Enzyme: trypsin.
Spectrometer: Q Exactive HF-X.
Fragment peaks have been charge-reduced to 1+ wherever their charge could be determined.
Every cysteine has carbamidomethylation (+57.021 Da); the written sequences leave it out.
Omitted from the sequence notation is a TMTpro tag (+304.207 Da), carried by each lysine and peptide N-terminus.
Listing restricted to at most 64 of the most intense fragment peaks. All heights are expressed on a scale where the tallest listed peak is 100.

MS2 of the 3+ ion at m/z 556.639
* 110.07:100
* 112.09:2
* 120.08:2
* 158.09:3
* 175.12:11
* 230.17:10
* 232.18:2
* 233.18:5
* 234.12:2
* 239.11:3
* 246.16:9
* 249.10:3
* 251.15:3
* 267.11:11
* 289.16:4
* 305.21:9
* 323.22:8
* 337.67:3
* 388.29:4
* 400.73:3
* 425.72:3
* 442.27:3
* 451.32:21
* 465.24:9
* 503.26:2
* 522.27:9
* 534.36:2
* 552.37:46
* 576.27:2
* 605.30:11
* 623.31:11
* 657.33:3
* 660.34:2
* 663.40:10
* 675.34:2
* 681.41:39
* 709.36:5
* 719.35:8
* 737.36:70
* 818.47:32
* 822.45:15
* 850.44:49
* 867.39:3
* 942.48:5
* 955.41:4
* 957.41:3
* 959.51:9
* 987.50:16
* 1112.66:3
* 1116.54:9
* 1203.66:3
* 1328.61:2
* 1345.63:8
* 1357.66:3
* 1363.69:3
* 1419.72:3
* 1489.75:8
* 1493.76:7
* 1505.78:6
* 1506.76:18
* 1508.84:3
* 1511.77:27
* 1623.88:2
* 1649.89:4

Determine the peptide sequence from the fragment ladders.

The precursor appears at m/z 556.639 with charge 3+; its neutral mass is 1666.895 Da.

The y series is read from the C-terminus and starts from water plus a proton (19.018):
y1 451.32: +432.30 = K(+304.21)
y2 552.37: +101.05 = T
y3 681.41: +129.04 = E
y4 818.47: +137.06 = H
y? 1203.66: +385.19 = residues left unassigned
Remaining mass between the last y ion and MH+: 464.24 = C(+57.02) with the terminal +304.21

b ladder from the N-terminus, baseline proton = 1.007:
b1 465.24: +464.23 = C(+57.02) with the terminal +304.21
b2 522.27: +57.03 = G
b3 623.31: +101.04 = T
b4 737.36: +114.05 = N
b5 850.44: +113.08 = L/I
b6 987.50: +137.06 = H
b7 1116.54: +129.04 = E
Subtract the last b ion from the whole peptide (MH+, less water): 533.35 = tentatively K(+304.21) + T, order unknown

CGTNLHETK, calculated mass 1666.896 Da, is the peptide that was matched. The masses do not tell L from I, so that choice is not read from the ladders.

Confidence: 99%
Peak labels: H immonium (110.07), int HE-28 (239.11), int HE-18 (249.10), int LH (251.15), int HE (267.11), cleaved tag (305.21), y4-18^2 (400.73), y1 (451.32), b1 (465.24), b2 (522.27), y2-18 (534.36), y2 (552.37), b3-18 (605.30), b3 (623.31), y3-18 (663.40), y3 (681.41), a4 (709.36), b4-18 (719.35), b4 (737.36), y4 (818.47), a5 (822.45), b5 (850.44), a6 (959.51), b6 (987.50), b7 (1116.54), y8 (1203.66)